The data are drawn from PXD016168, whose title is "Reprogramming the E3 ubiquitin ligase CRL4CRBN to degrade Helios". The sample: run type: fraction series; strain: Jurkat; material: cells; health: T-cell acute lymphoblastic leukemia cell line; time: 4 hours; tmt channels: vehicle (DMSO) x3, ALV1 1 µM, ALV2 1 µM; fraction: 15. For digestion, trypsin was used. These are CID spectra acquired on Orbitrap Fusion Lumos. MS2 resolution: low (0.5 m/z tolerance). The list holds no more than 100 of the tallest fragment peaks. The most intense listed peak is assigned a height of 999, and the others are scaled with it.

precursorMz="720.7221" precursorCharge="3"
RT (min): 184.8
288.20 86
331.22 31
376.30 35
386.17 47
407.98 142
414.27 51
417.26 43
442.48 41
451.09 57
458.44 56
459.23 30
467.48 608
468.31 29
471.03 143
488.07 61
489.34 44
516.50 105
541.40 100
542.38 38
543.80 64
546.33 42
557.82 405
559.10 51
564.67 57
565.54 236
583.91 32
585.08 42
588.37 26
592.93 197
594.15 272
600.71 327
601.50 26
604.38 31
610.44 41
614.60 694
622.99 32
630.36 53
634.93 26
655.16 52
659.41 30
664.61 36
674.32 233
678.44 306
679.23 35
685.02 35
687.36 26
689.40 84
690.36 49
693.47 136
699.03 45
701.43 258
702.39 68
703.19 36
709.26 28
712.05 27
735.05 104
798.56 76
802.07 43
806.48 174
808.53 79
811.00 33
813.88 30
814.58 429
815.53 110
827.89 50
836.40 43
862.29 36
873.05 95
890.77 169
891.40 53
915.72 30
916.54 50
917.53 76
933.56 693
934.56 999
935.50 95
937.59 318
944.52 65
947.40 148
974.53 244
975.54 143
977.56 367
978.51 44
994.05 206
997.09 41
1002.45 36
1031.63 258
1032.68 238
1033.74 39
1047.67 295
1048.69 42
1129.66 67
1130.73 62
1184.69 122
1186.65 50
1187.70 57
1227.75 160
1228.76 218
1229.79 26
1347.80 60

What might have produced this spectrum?
(+229.16)-VLVC(+57.02)IC(+57.02)GPVPFTEQGVR
Certainty: 0.99
Could also be: none in contention

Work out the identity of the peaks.
331.22,y3
407.98,b5^2
442.48,b2
467.48,y8^2
516.50,b7^2 or y9^2
541.40,b3
542.38,b3 iso1
565.54,y10^2
588.37,y5
594.15,y11^2
614.60,b9^2
674.32,y12^2
689.40,y6
690.36,y6 iso1
701.43,b4
702.39,b4 iso1
814.58,b5
815.53,b5 iso1
836.40,y7
933.56,y8
974.53,b6
975.54,b6 iso1
1031.63,b7
1129.66,y10
1186.65,y11
1227.75,b9